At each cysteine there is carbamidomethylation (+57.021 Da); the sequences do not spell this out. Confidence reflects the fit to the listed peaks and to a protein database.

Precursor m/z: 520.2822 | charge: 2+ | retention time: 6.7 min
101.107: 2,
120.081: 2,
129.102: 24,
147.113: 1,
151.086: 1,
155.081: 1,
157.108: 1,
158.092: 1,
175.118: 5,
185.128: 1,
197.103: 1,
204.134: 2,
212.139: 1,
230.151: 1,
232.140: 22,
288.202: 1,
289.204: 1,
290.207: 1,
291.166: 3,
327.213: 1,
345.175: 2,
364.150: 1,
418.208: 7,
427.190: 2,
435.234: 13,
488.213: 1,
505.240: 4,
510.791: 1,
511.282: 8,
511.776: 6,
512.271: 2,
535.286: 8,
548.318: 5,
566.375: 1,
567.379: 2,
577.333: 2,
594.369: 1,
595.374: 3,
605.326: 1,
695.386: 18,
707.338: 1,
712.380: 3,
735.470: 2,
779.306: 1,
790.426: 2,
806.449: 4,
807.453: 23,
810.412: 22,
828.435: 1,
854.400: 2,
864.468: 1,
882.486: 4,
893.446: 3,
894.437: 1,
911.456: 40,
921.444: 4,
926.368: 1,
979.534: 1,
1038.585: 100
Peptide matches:
#1 KTDFIPYR | 0.99
Molecular formula: C49H74N12O13
Share of listed intensity explained: 34%
Neutral mass: 1038.550 Da
Annotated peaks: 175.12 y1 +R, 435.23 y3 +PY, 548.32 y4 +I, 695.39 y5 +F, 810.41 y6 +D, 911.46 y7 +T, 230.15 b2 +KT, 345.18 b3 +D, 605.33 b5 +FI, 157.11 y1-H2O, 158.09 y1-NH3, 418.21 y3-NH3, 893.45 y7-H2O, 894.44 y7-NH3, 212.14 b2-H2O, 101.11 a1, 577.33 a5, 364.15 int(TDF), 120.08 Imm-F
Likely co-fragmented peptide: KGFGDPFSGK (2+, m/z 520.26): 147.11 y1, 204.13 y2, 291.17 y3, 505.24 b5, 535.29 y5, 707.34 y7, 854.40 y8

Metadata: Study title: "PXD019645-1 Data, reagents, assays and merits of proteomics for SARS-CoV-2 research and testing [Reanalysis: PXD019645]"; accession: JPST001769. For digestion, trypsin was used. The instrument used was Orbitrap Fusion Lumos.